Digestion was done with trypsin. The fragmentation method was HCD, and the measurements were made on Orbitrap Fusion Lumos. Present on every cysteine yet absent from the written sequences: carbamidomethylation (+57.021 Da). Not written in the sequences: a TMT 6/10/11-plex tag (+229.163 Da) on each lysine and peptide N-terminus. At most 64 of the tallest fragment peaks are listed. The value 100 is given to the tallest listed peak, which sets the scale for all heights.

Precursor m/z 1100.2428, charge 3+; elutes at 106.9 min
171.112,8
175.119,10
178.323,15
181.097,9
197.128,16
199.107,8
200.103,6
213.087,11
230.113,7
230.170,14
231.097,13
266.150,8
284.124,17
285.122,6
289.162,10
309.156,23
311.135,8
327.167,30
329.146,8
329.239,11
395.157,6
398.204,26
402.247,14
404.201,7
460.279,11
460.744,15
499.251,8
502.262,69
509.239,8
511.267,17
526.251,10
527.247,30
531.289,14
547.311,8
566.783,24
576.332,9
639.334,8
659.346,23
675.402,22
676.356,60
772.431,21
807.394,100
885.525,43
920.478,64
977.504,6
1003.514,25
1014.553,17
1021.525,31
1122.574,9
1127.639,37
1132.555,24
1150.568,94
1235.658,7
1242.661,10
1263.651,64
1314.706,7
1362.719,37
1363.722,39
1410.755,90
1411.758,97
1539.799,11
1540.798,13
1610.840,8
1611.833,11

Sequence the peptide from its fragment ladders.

The precursor is at m/z 1100.2428, its charge is 3+, and its neutral mass is 3297.707 Da.

y ladder (C-terminus first), start = water + proton (19.018):
y1 175.119: +156.101 = R
y2 289.162: +114.043 = N
y3 402.247: +113.085 = L/I
y4 531.289: +129.042 = E
y5 659.346: +128.057 = Q
y6 772.431: +113.085 = L/I
y8 1014.553: +242.122 = a gap that may be E + L/I (this step gives no order)
y9 1127.639: +113.086 = L/I
y10 1242.661: +115.022 = D
y12 1410.755: +168.094 = a gap that may be A + P (this step gives no order)
y13 1539.799: +129.044 = E
y14 1610.840: +71.041 = A
Going from the last y ion to the whole peptide (MH+): 1687.87 = a stretch that the mass alone does not identify

b-ion ladder, read starting at the N-terminus, from a single proton (1.007):
b1 329.239: +328.232 = V with the terminal +229.16
b2 460.279: +131.040 = M
b3 547.311: +87.032 = S
b4 676.356: +129.045 = E
b5 807.394: +131.038 = M
b6 920.478: +113.084 = L/I
b7 1021.525: +101.047 = T
b8 1150.568: +129.043 = E
b9 1263.651: +113.083 = L/I
b10 1362.719: +99.068 = V

b 1362.719 plus y 1610.840 differs from the neutral mass plus two protons by 326.16 = a stretch that the mass alone does not identify

These singly charged ions give only part of the sequence: VMSEMLTELV[gap 326.16]AE[gap 168.094]DL[gap 242.122]LQELNR. Read L as L or I.

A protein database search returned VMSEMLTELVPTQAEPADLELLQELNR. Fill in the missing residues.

PTQ accounts for the 326.16 gap (calc. 326.159).
PA accounts for the 168.094 gap (calc. 168.090).
EL accounts for the 242.122 gap (calc. 242.127).
Total: 3297.704 Da calculated, 3297.707 Da from the precursor.

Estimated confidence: secure, 99%
Labelled peaks:
int PT-CO: 171.11
y1: 175.12
int PT-H2O: 181.10
int VP: 197.13
int PT: 199.11
int QA: 200.10
int TE-H2O: 213.09
int TQ: 230.11
tag ion: 230.17
int TE: 231.10
y4(2+): 266.15
int PAD: 284.12
y2: 289.16
int PTQ-H2O: 309.16
int QAE-H2O: 311.14
int PTQ: 327.17
int QAE: 329.15
b1: 329.24
int PTQA: 398.20
y3: 402.25
b2: 460.28
int PADLE: 526.25
int PTQAE: 527.25
y4: 531.29
b3: 547.31
int PADLEL: 639.33
y5: 659.35
b4: 676.36
y6: 772.43
b5: 807.39
b6: 920.48
b7-H2O: 1003.51
y8: 1014.55
b7: 1021.53
a8: 1122.57
y9: 1127.64
b8-H2O: 1132.56
b8: 1150.57
a9: 1235.66
y10: 1242.66
b9: 1263.65
b10: 1362.72
b10 iso1: 1363.72
y12: 1410.76
y12 iso1: 1411.76
y13: 1539.80
y13 iso1: 1540.80
y14: 1610.84
y14 iso1: 1611.83